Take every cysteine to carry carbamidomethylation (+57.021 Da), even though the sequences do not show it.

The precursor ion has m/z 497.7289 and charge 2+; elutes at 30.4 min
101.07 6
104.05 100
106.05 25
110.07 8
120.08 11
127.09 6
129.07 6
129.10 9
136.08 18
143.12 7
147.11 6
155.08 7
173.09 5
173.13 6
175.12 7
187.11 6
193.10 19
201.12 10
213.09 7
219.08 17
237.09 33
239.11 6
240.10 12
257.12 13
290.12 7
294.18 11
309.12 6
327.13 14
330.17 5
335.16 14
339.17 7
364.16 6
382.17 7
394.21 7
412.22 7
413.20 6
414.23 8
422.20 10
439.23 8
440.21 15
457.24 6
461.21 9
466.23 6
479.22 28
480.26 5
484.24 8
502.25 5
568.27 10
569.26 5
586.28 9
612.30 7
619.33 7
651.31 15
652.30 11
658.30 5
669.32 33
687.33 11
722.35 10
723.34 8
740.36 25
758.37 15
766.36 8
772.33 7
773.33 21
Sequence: QQSLETAMS (very strong)
Elemental formula: C39H67N11O17S
Calculated monoisotopic mass: 993.4437 Da
Mass error: -0.5 ppm
Share of listed intensity explained: 53%
Cleavages seen: 6 of 8
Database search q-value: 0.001
Protein's organism: Homo sapiens
Precursor neutral mass: 993.443 Da
Peak labels: 101.07 a1, 104.05 imm M, 106.05 y1, 155.08 TA-H2O internal, 173.09 TA internal, 173.13 SL-CO internal, 201.12 SL internal, 219.08 y2-H2O, 237.09 y2, 239.11 b2-H2O, 240.10 b2-NH3, 257.12 b2, 290.12 y3-H2O, 327.13 b3-NH3, 330.17 SLE internal, 439.23 b4-H2O, 440.21 b4-NH3, 457.24 b4, 568.27 b5-H2O, 569.26 b5-NH3, 586.28 b5, 669.32 b6-H2O, 687.33 b6, 740.36 b7-H2O, 758.37 b7

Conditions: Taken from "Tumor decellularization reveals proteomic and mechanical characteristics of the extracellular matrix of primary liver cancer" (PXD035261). The sample derives from Homo sapiens. Cleavage enzyme: trypsin. Spectra were recorded on Orbitrap Fusion Lumos using HCD fragmentation.